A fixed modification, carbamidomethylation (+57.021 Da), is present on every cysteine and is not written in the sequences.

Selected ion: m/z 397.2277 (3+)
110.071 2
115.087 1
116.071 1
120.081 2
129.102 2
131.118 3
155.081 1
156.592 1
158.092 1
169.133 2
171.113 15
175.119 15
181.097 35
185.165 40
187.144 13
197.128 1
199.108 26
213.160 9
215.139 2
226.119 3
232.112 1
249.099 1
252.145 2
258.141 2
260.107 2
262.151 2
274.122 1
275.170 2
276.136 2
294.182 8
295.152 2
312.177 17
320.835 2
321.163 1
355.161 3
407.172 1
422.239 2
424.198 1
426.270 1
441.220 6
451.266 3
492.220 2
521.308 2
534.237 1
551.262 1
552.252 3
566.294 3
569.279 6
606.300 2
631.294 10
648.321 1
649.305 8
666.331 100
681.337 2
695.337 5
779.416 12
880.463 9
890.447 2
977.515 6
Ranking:
1) VLPTIPQEHR	confident
Elemental formula: C53H88N16O15; Monoisotopic mass: 1188.6615 Da; Share of listed intensity explained: 83%; Bonds covered: 8 of 9; Measured neutral mass: 1188.661 Da; Stretches of unproven order: V1-L2
Peak labels: {"y5": 666.331, "a2": 185.165, "internal-PT-H2O": 181.097, "internal-PT": 199.108, "y2": 312.177, "y1": 175.119, "internal-PT-CO": 171.113, "internal-TI-CO": 187.144, "y6": 779.416, "y7": 880.463, "b2": 213.160, "y5-NH3": 649.305, "y8": 977.515, "y4": 569.279, "y3": 441.220, "internal-PQ": 226.119, "y4-NH3": 552.252, "internal-PQE": 355.161, "y4-H2O^2": 276.136, "y2-NH3": 295.152, "internal-PQEH": 492.220, "immonium H": 110.071, "internal-TI": 215.139, "internal-TI-H2O": 197.128, "y1-NH3": 158.092, "y2^2": 156.592, "y3-NH3": 424.198, "y4-H2O": 551.262, "y5-H2O": 648.321}

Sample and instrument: Species in the dataset: Spodoptera frugiperda and Trichoplusia ni. Sample conditions: strain: Sf21; material: cells; extract: tryptic peptides, high pH reversed-phase prefractionated; method: MaxQuant Andromeda peak list, HCD FTMS. Digest: trypsin. The peak lists were processed by MaxQuant, which moves fragments of known charge to their 1+ m/z.